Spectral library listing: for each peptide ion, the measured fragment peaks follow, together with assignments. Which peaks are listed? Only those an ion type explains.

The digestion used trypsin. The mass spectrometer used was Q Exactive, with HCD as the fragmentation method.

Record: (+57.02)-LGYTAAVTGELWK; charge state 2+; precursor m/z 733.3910
129.102 3 y1-H2O
136.076 14 imm(Y)
143.118 100 a1
147.113 7 y1
159.092 5 imm(W)
173.092 4 int TA
183.113 5 int VT-H2O
200.139 14 a2
201.123 5 int VT
228.134 72 b2
237.123 2 int YT-CO
265.118 4 int YT
322.141 4 int GYT
333.192 10 y2
363.202 2 a3
391.198 16 b3
446.276 7 y3
474.233 3 b4-H2O
486.236 3 int GELW
492.244 6 b4
610.819 2 y11-H2O 2+
632.341 9 y5
724.376 3 parent-H2O 2+
974.530 30 y9
1075.577 35 y10
1220.620 2 y11-H2O
1238.642 21 y11
1277.652 3 y12-H2O
1295.663 27 y12
Confidence: 0.85

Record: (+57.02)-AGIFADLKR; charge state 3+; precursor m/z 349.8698
84.081 8 imm(K-NH3)
86.097 100 imm(L/I)
101.071 44 a1
112.087 3 imm(R-NH3)
120.081 48 imm(F)
129.066 3 b1
143.118 28 int GI-CO
158.092 7 a2
171.113 9 int GI
175.119 26 y1
186.087 8 b2
191.118 9 int FA-CO
208.653 13 y3 2+
219.113 6 int FA
301.685 4 y5 2+
303.214 7 y2
334.140 4 int FAD
375.219 26 y6 2+
416.298 6 y3
431.761 3 y7 2+
460.269 3 y8 2+
514.302 3 y4-NH3
531.325 12 y4
602.361 16 y5
749.430 15 y6
Confidence: 0.85